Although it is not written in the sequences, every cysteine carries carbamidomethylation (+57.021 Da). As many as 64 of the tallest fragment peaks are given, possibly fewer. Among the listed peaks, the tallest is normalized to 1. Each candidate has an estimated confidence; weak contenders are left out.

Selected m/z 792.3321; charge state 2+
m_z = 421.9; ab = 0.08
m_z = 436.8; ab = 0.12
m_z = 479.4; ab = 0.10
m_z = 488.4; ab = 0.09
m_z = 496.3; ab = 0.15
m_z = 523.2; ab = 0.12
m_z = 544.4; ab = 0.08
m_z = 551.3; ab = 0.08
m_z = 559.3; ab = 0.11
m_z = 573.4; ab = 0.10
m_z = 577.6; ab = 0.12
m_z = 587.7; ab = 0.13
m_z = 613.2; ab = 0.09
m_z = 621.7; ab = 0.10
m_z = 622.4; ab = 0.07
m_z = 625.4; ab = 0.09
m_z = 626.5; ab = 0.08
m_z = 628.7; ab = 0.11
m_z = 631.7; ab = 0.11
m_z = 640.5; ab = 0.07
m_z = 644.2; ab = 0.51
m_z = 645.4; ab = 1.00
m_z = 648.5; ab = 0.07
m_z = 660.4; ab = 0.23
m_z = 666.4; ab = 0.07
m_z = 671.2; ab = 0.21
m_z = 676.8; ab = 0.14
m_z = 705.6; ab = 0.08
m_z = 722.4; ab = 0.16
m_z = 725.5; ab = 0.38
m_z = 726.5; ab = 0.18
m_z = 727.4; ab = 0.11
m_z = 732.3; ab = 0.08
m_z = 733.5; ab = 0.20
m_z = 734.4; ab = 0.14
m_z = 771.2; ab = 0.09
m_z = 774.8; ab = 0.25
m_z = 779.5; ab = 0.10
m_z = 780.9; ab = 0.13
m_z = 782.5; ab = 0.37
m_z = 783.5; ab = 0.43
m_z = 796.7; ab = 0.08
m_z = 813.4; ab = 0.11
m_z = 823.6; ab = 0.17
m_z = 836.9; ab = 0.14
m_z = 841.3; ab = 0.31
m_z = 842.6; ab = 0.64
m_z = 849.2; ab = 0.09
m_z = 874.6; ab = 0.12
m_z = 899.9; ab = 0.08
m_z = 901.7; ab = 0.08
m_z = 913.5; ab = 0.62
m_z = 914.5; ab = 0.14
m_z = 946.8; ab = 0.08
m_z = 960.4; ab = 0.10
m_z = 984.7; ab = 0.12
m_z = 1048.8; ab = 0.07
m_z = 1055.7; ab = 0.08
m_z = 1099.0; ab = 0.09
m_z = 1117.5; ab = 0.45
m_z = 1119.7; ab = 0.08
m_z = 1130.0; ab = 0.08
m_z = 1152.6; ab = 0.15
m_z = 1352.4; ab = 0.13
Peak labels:
488.4  y(6)
559.3  y(7) +A
842.6  y(10) +VPS
421.9  y(10)^2
913.5  y(11) +A
1152.6  y(14) +PAA
660.4  y(15)^2 +S[Phospho]
671.2  b(6)
841.3  b(8) +AV
644.2  b(7)-H3PO4
783.5  parent-H2O^2
914.5  y(11) isotope
Proposed peptide: S[Phospho]PS[Phospho]PAAAVPSAGGAAGR
ID confidence: near certain
Modifications: phosphorylation on S1 and phosphorylation on S3; Formula: C59H100N20O27P2; Monoisotopic mass: 1582.6542 Da; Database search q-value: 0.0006

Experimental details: The study asks which phosphorylation events depend on the kinase TAR1 in Chlamydomonas reinhardtii under photoautotrophic nitrogen-deficient conditions with air containing 5% CO2. Wild type, the tar1-1 mutant and a third line (C1, probably a complemented line) were sampled at 0, 0.5 and 6 h, with four replicates each, for phosphoproteomics. Phosphopeptide-enriched digests of Chlamydomonas cells analysed by LC-MS/MS on an LTQ Orbitrap. The digesting enzyme was trypsin. MS used: LTQ Orbitrap. Fragment tolerance: 0.5 m/z.